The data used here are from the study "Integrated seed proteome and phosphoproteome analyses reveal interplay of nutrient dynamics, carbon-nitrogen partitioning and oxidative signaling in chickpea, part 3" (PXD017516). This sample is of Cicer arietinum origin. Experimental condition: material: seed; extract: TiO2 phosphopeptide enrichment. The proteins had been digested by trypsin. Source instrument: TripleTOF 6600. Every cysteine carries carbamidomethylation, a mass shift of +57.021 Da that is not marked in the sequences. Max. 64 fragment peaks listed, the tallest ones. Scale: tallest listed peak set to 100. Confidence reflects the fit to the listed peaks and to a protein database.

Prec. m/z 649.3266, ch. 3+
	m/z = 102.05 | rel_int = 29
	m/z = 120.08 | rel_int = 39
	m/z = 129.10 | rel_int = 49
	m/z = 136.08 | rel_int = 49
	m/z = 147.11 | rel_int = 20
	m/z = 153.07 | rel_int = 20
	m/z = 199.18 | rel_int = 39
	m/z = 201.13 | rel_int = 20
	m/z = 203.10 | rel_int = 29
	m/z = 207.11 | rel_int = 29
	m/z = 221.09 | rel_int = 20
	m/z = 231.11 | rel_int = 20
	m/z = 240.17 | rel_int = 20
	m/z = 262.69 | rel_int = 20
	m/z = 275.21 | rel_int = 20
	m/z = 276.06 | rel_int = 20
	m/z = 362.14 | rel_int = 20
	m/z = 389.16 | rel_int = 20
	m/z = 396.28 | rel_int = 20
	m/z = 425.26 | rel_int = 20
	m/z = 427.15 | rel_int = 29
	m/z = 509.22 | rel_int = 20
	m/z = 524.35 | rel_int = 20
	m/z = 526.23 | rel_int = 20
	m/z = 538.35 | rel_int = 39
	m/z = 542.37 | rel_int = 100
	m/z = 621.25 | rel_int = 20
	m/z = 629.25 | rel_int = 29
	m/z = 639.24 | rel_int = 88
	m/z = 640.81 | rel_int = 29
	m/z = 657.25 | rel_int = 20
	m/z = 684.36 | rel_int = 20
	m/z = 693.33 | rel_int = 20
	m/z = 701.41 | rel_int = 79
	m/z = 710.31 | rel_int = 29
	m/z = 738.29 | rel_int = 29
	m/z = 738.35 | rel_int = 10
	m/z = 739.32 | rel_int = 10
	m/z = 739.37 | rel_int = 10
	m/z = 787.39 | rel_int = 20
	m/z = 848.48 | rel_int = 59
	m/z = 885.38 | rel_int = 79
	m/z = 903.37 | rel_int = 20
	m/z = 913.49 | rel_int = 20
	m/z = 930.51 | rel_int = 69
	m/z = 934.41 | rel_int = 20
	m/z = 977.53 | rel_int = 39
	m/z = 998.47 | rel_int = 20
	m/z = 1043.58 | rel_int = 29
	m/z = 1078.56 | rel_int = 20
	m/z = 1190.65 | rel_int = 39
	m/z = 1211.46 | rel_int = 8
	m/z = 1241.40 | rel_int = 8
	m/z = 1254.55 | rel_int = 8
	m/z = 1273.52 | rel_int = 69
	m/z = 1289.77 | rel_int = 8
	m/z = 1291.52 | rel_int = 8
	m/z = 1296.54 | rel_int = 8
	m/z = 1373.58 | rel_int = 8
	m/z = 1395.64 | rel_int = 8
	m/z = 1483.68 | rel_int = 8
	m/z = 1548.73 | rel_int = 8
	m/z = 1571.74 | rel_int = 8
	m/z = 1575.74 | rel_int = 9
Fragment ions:
147.11 y1
275.21 y2
542.37 y5
930.51 y8
1043.58 y9
1190.65 y10
657.25 b6
903.37 b8
1291.52 b11
129.10 y1-H2O
913.49 y8-NH3
639.24 b6-H2O
738.29 b7-H2O
885.38 b8-H2O
1273.52 b11-H2O
203.10 a2
276.06 internal-CD
427.15 internal-SDSH
120.08 immonium F
Candidates, best first: {"ETSDSHVFICDLPGLKK": "99%"}
Modifications: only the fixed ones
Theoretical neutral mass: 1944.9615 Da
Mass error: -1.8 ppm
Intensity explained: 45%
Bonds covered: 8 of 16
From protein: Class I heat shock protein-like (LOC101489240, A0A1S2XKC6)
Residues: 34-50
Species: Cicer arietinum
Measured neutral mass: 1944.958 Da